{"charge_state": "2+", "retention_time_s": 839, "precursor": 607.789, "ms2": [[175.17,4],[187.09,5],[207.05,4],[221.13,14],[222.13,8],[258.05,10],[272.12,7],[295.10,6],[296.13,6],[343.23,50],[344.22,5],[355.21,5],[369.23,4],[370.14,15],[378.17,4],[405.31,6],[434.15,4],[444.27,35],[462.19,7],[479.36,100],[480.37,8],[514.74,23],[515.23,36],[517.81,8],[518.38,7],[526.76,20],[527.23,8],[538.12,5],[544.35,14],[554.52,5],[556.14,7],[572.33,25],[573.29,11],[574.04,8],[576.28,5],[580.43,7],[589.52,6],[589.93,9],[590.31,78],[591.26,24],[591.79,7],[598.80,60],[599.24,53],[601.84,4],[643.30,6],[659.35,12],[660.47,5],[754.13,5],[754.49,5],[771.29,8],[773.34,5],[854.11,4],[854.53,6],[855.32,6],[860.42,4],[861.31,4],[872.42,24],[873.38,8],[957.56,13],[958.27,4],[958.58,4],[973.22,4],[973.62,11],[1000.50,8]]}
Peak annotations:
m/z 175.17: y(1)+
m/z 343.23: y(3)+
m/z 444.27: y(4)+
m/z 515.23: y(5)+
m/z 572.33: y(6)+
m/z 659.35: y(7)+
m/z 773.34: y(8)+
m/z 860.42: y(9)+
m/z 957.56: y(10)+
m/z 479.36: y(10)++
m/z 514.74: y(11)++
m/z 187.09: b(2)+
m/z 258.05: b(3)+
m/z 355.21: b(4)+
m/z 556.14: b(6)+
m/z 643.30: b(7)+
m/z 771.29: b(9)+
m/z 872.42: b(10)+
m/z 598.80: precursor-H2O++
m/z 573.29: y(6)+ M+1
m/z 660.47: y(7)+ M+1
m/z 873.38: b(10)+ M+1
Top candidate: ADAPSNSGATPAR (confident)
PTMs: none | Monoisotopic mass: 1213.5687 Da | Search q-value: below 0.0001 | From protein: Uncharacterized protein (AB1Y20_012465, A0AB34IHY6) | Organism: Prymnesium parvum | Order not fixed by the main ion series: A1-D2, P11-A12

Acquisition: The biological source of the sample is Prymnesium parvum. Conditions of this sample: strain: 12B1; material: lyophilized cell pellet; extract: tryptic peptides (urea/SDS lysate). Digestion was done with trypsin. Fragment spectra were generated by CID and measured on Orbitrap Fusion. The fragment scans are low resolution (about ±0.5 m/z).